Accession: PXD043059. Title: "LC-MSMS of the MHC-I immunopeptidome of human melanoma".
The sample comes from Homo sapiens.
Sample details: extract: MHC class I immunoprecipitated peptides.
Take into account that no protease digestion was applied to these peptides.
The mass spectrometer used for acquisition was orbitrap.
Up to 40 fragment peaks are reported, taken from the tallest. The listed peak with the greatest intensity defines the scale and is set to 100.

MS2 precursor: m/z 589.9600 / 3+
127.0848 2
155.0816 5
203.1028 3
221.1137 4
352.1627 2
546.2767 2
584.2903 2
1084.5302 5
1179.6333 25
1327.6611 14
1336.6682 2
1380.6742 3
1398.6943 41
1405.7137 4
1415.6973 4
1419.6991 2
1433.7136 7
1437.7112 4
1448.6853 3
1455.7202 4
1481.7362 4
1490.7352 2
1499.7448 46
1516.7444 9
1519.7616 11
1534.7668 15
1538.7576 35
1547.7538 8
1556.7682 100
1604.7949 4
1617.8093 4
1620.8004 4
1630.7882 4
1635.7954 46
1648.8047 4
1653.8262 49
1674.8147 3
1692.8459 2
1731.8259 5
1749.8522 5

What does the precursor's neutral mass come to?
It comes to 1766.858 Da, via (m/z − 1.00728) × 3.

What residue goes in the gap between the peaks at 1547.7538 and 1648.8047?
Here the gap is 101.0509, a match for threonine (T) with its residue mass of 101.0477.

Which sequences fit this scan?
GGPGTASRPSSSRSYVTT
Confidence: firm

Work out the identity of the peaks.
221.1137 is y2; 1084.5302 is y10; 1327.6611 is y12; 1398.6943 is y13; 1499.7448 is y14; 1556.7682 is y15; 1653.8262 is y16; 1448.6853 is b15; 1547.7538 is b16; 1648.8047 is b17; 203.1028 is y2-H2O; 1380.6742 is y13-H2O; 1481.7362 is y14-H2O; 1538.7576 is y15-H2O; 1635.7954 is y16-H2O; 1692.8459 is y17-H2O; 352.1627 is b5-H2O; 1630.7882 is b17-H2O; 1519.7616 is a16; 1620.8004 is a17; 584.2903 is precursor-NH3+++; 155.0816 is int GP

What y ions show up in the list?
y2, y10, y12, y13, y14, y15 and y16.

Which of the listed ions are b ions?
b15, b16 and b17.